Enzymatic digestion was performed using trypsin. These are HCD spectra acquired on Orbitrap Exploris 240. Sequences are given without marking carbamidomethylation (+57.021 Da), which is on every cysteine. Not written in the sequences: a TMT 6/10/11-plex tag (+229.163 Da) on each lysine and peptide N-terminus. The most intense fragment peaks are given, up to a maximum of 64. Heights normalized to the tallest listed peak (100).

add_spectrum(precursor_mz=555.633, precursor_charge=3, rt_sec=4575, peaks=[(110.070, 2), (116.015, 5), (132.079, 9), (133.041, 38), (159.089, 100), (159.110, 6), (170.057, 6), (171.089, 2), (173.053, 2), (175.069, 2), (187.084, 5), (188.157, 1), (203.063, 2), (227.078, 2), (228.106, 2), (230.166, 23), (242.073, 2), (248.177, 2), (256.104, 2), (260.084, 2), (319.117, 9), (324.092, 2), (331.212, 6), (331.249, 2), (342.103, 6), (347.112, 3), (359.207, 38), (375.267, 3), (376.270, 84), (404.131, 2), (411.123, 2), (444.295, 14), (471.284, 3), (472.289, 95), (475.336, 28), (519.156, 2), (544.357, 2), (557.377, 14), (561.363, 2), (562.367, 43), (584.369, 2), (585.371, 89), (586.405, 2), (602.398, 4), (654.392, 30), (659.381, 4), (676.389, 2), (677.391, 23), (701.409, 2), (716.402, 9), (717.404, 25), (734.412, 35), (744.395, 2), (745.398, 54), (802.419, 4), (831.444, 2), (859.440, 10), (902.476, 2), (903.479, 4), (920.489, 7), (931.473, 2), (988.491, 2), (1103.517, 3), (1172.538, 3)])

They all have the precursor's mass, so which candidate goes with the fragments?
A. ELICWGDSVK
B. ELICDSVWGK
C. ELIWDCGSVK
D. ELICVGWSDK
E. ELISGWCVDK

A

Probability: 99%
Ion assignments:
mz,ion
133.041,C(cam) immonium
159.089,W immonium
173.053,GD internal
175.069,DS-28 internal
203.063,DS internal
230.166,cleaved tag
242.073,GDS-18 internal
260.084,GDS internal
319.117,CW-28 internal
331.212,a1
347.112,CW internal
359.207,b1
376.270,y1
404.131,CWG internal
444.295,a2
472.289,b2
475.336,y2
519.156,CWGD internal
544.357,y3-18
557.377,a3
562.367,y3
585.371,b3
659.381,y4-18
677.391,y4
716.402,y5-18
717.404,a4
734.412,y5
745.398,b4
902.476,y6-18
903.479,a5
920.489,y6
931.473,b5
988.491,b6
1103.517,b7
1172.538,b8-18